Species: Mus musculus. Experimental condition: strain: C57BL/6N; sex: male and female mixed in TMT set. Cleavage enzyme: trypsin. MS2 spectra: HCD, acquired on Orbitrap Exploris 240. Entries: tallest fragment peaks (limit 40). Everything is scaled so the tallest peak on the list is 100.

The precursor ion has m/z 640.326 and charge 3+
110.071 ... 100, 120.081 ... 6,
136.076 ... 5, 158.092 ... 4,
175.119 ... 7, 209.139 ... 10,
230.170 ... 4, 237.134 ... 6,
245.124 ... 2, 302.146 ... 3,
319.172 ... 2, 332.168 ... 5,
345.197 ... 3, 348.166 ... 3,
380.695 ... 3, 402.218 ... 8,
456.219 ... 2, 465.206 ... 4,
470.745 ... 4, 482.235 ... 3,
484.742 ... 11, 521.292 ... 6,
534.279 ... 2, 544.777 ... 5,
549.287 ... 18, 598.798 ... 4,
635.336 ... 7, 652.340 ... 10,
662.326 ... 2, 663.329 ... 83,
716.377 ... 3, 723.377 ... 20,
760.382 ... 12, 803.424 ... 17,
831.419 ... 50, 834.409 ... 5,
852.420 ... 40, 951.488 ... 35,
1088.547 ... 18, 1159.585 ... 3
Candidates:
1. [+229.1629]-DGFNPAHVEAGLYGSR [99%]
Chemical formula: C82[13C]4H128N23[15N]O26
Intensity explained: 96%
Neutral mass: 1917.956 Da
Marked peaks: 110.071 [imm H]; 120.081 [imm F]; 136.076 [imm Y]; 158.092 [y1-17]; 175.119 [y1]; 209.139 [int(HV-28)]; 230.170 [tag ion]; 237.134 [int(HV)]; 245.124 [y2-17]; 302.146 [y3-17]; 319.172 [y3]; 345.197 [b1]; 402.218 [b2]; 465.206 [y4-17]; 482.235 [y4]; 484.742 [b7^2+]; 521.292 [a3]; 534.279 [b8^2+]; 544.777 [y10^2+]; 549.287 [b3]; 598.798 [b9^2+]; 635.336 [a4]; 652.340 [y6]; 663.329 [b4]; 723.377 [y7]; 760.382 [b5]; 803.424 [a6]; 831.419 [b6]; 834.409 [y8-18]; 852.420 [y8]; 951.488 [y9]; 1088.547 [y10]; 1159.585 [y11]